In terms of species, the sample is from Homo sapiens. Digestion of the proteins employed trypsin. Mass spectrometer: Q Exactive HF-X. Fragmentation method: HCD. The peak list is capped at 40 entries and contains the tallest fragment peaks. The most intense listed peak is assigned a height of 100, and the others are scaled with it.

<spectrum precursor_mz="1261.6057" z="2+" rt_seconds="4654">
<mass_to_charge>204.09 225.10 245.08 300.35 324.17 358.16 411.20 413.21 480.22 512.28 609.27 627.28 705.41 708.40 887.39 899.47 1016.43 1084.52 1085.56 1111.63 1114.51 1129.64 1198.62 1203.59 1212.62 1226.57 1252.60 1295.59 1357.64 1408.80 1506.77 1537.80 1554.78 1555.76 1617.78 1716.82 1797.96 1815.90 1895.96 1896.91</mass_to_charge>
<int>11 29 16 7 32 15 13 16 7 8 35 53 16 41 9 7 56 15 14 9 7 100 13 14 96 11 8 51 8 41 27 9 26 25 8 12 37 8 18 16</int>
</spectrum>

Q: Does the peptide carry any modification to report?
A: The answer is yes: phosphorylation on S12.

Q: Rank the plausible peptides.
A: SHVSSEPYEPIS[+79.9663]PPQVPVVHEK (prob. 99%)

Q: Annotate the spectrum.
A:
ion	m/z
b2	225.10
b3	324.17
b4	411.20
y3	413.21
b5-H2O	480.22
y4	512.28
b6-H2O	609.27
b6	627.28
y6	708.40
b8	887.39
y16-H3PO4 2+	899.47
b9	1016.43
y10-H2O	1111.63
y10	1129.64
precursor-H3PO4 2+	1212.62
b11	1226.57
precursor-H2O 2+	1252.60
b12-H3PO4	1295.59
y13-H3PO4	1408.80
y13	1506.77
b16-H3PO4	1716.82
y16-H3PO4	1797.96

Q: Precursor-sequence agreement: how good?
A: The error is +3.1 ppm relative to the theoretical m/z of 1261.6018.

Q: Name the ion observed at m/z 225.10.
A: The peak at m/z 225.10 comes from b2, that is, the first 2 residues (SH), charge 1+.

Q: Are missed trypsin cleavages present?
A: No site was missed.